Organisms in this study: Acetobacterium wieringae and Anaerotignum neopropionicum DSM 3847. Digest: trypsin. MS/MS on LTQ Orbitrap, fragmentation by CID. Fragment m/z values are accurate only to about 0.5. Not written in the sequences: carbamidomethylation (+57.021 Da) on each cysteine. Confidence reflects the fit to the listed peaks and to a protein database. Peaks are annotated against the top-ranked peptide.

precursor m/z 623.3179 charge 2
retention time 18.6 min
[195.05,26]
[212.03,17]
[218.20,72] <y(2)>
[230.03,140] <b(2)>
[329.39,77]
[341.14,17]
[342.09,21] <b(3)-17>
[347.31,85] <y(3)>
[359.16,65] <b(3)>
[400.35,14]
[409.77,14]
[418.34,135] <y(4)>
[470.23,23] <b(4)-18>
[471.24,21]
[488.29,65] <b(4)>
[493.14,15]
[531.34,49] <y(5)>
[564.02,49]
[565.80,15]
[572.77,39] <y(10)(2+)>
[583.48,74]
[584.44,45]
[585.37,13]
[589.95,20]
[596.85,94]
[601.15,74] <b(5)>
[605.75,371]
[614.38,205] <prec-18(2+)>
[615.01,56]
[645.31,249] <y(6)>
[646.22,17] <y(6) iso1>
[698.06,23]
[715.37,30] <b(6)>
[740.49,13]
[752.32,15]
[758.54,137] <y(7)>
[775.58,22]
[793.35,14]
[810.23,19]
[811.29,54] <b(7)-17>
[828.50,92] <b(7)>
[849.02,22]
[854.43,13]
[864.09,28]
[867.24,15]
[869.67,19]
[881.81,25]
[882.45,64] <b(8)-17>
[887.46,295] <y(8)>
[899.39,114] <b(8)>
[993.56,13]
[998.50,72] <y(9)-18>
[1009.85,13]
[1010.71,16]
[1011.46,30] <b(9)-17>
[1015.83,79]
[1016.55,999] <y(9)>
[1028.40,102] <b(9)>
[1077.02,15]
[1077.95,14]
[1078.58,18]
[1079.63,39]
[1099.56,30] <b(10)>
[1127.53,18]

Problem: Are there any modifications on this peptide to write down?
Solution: The answer is no.

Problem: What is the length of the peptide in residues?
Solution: The peptide has 11 residues.

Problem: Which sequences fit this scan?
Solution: TQEELNIAEAK [near certain]

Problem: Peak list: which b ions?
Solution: b2, b3, b4, b5, b6, b7, b8, b9 and b10.

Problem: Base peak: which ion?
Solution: m/z 1016.55 is due to y(9), that is, the last 9 residues (EELNIAEAK), charge 1+.

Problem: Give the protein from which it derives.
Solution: Peptidoglycan DD-metalloendopeptidase family protein (LNN31_04955, A0ABY6HH96, Acetobacterium wieringae), residues 92 to 102 (not unique: other genes encoding it, 2).

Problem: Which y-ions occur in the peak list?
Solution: y2, y3, y4, y5, y6, y7, y8, y9 and y10.